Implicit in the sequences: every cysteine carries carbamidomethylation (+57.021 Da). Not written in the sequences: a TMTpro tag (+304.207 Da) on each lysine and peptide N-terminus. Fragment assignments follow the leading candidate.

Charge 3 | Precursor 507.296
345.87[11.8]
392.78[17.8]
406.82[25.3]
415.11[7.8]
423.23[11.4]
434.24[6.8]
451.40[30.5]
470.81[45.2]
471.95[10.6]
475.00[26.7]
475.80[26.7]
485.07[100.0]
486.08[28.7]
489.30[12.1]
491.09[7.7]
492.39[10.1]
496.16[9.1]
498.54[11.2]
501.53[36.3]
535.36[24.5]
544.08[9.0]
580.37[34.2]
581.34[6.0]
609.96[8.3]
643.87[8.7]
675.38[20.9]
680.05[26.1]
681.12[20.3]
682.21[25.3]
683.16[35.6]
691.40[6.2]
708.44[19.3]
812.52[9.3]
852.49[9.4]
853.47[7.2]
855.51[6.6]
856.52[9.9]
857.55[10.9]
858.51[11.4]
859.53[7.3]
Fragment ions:
| m/z | ion |
|---|---|
| 451.40 | y1 +K |
| 580.37 | y2 +E |
| 708.44 | y3 +Q |
| 423.23 | y4^2 +H |
| 544.08 | y7^2 +ALG |
| 434.24 | b1 +E |
| 675.38 | b4 +ALG |
| 812.52 | b5 +H |
| 406.82 | b5^2 |
| 470.81 | b6^2 +Q |
| 691.40 | y3-NH3 |
| 501.53 | prec-H2O^3 |
| 581.34 | y2 M+1 |
Best candidate: EALGHQEK (confidence 0.98)
Modifications: only the fixed ones; Elemental formula: C54[13C]14H112N14[15N]4O20; Monoisotopic mass: 1518.8651 Da; Backbone bonds with an ion: 5 of 7; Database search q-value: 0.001; Source protein: mRNA export factor GLE1 (GLE1, Q53GS7); Location: 197-204; Protein's organism: Homo sapiens; Precursor neutral mass: 1518.866 Da; Order taken from the database: A2-G4

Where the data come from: The sample analysed here came from Homo sapiens. Retina punches were lysed in SDS/TEAB by bead beating and sonication, then S-Trap trypsin digested and TMTpro 16-plex labelled. The mixture was split into 20 online high-pH fractions, then run on low-pH 140-min RP LC on an Orbitrap Eclipse with SPS-MS3. Sample details: material: retina (macular punch inferior to fovea); mixed in multiplex: post-mortem interval 12 h and 18 h, 7 donors; fraction: high pH fraction 22% acetonitrile. Cleavage enzyme: trypsin. These are CID spectra acquired on Orbitrap Eclipse. Fragment m/z values are accurate only to about 0.5.